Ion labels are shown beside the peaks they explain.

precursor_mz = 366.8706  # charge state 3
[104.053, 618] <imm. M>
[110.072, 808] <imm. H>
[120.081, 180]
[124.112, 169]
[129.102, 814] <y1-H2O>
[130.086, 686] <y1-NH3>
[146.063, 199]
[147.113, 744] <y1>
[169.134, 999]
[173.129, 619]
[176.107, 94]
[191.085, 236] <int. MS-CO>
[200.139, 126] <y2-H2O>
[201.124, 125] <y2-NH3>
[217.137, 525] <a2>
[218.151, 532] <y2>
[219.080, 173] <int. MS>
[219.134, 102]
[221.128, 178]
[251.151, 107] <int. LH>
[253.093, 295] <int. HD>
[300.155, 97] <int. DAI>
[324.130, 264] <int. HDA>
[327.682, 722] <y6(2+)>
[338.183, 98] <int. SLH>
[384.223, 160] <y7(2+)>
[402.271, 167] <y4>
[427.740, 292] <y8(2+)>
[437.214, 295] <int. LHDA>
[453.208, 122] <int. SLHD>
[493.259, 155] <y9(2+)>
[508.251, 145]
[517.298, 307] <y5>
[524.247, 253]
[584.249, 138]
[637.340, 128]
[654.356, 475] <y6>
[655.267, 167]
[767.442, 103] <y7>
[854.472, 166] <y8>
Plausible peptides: {"IMSLHDAIAK": 0.99}
Mods: none
Chemical formula: C48H83N13O14S
Theoretical neutral mass: 1097.5903 Da
Cleavages seen: 8 of 9
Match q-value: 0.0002
Residues whose order the peaks leave open: A7-I8

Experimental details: Protein digestion was performed with trypsin. Instrument used: Q Exactive HF. Fragmentation used: HCD.